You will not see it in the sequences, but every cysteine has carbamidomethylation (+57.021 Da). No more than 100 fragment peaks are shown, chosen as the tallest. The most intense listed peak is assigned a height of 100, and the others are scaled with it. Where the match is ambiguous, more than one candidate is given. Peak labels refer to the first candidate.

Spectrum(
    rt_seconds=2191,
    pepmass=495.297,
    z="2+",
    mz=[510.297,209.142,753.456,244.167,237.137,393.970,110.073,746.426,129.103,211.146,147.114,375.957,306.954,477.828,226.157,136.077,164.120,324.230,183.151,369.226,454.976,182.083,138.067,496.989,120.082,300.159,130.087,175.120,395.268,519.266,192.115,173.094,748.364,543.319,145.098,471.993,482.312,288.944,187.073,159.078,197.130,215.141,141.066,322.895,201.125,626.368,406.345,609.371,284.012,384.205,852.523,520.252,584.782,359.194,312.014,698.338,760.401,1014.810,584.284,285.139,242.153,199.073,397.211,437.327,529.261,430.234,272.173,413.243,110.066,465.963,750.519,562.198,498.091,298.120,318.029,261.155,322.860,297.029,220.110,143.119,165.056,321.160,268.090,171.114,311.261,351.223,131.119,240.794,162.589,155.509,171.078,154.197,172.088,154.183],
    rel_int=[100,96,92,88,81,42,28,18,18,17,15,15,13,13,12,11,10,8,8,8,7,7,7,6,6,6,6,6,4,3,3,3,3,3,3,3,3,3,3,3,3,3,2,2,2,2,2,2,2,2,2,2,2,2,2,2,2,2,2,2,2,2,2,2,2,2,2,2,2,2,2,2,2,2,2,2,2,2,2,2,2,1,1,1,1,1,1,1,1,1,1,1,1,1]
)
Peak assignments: y1 +K 147.114 | y2 +P 244.167 | y3 +D 359.194 | y4 +A 430.234 | y5 +L 543.319 | y7 +PL 753.456 | y8 +V 852.523 | b2 +HV 237.137 | b7 746.426 | y1-H2O 129.103 | y1-NH3 130.087 | y2-H2O 226.157 | a2 209.142 | AD-CO internal 159.078 | PL-CO internal 183.151 | AD internal 187.073 | VP internal 197.130 | PL internal 211.146 | LAD internal 300.159 | PLL internal 324.230 | PLLA internal 395.268 | LADP internal 397.211 | LLAD internal 413.243 | PLLAD internal 510.297 | H immonium 110.073
Shortlist:
  HVPLLADPK, high, 99%
Mods: none
Theoretical neutral mass: 988.5706 Da
Explained intensity: 70%
Protein: Tryptophan 5-hydroxylase 2 (TPH2, Q8IWU9)
Taxon: Homo sapiens
Neutral mass: 988.579 Da
Residues the ladder does not order: P3-L4

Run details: Species sampled: Homo sapiens. The technique used to fragment the peptides was HCD.